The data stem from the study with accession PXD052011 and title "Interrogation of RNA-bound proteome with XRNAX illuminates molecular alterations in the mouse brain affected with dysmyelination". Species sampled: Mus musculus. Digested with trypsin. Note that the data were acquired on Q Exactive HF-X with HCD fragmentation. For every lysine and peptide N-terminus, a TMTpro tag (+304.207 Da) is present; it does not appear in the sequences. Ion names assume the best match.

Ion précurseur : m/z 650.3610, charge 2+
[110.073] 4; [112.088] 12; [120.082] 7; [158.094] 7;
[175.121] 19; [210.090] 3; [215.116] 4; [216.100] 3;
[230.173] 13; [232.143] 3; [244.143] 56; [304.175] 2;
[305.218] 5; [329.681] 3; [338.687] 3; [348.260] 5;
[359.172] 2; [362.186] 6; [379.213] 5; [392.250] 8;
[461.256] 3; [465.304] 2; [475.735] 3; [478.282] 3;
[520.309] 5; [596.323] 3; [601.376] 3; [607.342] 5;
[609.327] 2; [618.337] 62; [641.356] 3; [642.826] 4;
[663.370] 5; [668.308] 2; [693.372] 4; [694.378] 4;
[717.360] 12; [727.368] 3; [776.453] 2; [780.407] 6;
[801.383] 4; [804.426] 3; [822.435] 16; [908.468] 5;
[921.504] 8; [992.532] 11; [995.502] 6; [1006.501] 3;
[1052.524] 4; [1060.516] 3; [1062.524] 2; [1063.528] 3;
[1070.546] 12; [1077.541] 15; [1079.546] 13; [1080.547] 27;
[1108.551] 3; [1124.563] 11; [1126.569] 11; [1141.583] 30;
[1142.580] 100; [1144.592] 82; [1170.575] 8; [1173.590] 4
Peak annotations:
  175.12 y1+ +R
  232.14 y2+ +G
  379.21 y3+ +F
  478.28 y4+ +V
  693.37 y6+ +SQ
  780.41 y7+ +S
  908.47 y8+ +Q
  392.25 b1+ +S
  520.31 b2+ +Q
  607.34 b3+ +S
  694.38 b4+ +S
  822.44 b5+ +Q
  921.50 b6+ +V
  158.09 y1-NH3+
  215.12 y2-NH3+
  362.19 y3-NH3+
  461.26 y4-NH3+
  804.43 b5-H2O+
  641.36 prec-H2O++
  112.09 imm(R-NH3)
  120.08 imm(F)
  305.22 tag ion
Assignment: SQSSQVFGR
Confidence in the match: almost certain
PTMs: only the fixed ones | Theoretical neutral mass: 1298.6904 Da | Precursor mass error: +13.1 ppm | Matched intensity: 20% | Bond coverage: 8 of 8 | Protein: Neurofilament light polypeptide (Nefl, P08551) | Residues: 414-422 | Protein's organism: Mus musculus | Peptide ends: one end was not made by the enzyme | Stretches of unproven order: none